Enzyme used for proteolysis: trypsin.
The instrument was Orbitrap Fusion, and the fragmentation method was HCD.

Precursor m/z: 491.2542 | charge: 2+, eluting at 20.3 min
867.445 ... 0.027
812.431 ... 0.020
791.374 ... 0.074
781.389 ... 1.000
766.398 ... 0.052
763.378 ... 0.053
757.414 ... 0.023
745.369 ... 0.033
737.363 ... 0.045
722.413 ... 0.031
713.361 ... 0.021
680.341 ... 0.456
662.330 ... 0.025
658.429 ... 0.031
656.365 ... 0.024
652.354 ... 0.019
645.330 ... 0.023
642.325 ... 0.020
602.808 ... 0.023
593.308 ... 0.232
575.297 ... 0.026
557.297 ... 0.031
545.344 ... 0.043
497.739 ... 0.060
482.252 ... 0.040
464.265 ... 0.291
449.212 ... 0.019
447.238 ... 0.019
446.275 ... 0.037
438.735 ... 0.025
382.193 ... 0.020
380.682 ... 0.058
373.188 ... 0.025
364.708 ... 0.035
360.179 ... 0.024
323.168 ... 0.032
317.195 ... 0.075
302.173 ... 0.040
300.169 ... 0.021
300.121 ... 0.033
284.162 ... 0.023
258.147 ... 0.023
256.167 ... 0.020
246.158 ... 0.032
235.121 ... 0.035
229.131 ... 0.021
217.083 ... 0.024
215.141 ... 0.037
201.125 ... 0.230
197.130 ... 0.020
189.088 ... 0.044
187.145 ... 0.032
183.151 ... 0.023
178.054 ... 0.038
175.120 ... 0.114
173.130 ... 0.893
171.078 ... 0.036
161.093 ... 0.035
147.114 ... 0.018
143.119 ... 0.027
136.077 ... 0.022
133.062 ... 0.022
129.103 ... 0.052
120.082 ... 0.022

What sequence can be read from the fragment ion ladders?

The precursor m/z of 491.2542 at charge 2+ translates to a neutral mass of 980.494 Da.

y series read C-terminus first; origin at water plus a proton (19.018):
y1 175.120: +156.102 = R
y2 246.158: +71.038 = A
y3 317.195: +71.037 = A
y4 464.265: +147.070 = F
y5 593.308: +129.043 = E
y6 680.341: +87.033 = S
y7 781.389: +101.048 = T
Remaining mass between the last y ion and MH+: 200.11 = a gap that fits L/I + S, or T + V (order open)

b-ion ladder, read starting at the N-terminus, from a single proton (1.007):
b2 201.125: +200.118 = a gap that fits L/I + S, or T + V (order open)
b3 302.173: +101.048 = T

Partial sequence: <gap 200.118>TSEFAAR.

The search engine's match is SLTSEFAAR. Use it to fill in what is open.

Gap 200.118 -> SL (200.116)
Peptide mass: 980.493 Da (calculated).

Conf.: 99%
Fragment ions: 120.08 is immonium F | 161.09 is internal TS-CO | 171.08 is internal TS-H2O | 173.13 is a2 | 175.12 is y1 | 187.15 is internal LT-CO | 189.09 is internal TS | 197.13 is internal LT-H2O | 201.13 is b2 | 215.14 is internal LT | 217.08 is internal SE | 229.13 is y2-NH3 | 246.16 is y2 | 284.16 is b3-H2O | 300.17 is y3-NH3 | 302.17 is b3 | 317.20 is y3 | 382.19 is y7-H2O²⁺ | 438.74 is y8-H2O²⁺ | 447.24 is y4-NH3 | 464.27 is y4 | 482.25 is prec-H2O²⁺ | 575.30 is y5-H2O | 593.31 is y5 | 662.33 is y6-H2O | 680.34 is y6 | 763.38 is y7-H2O | 781.39 is y7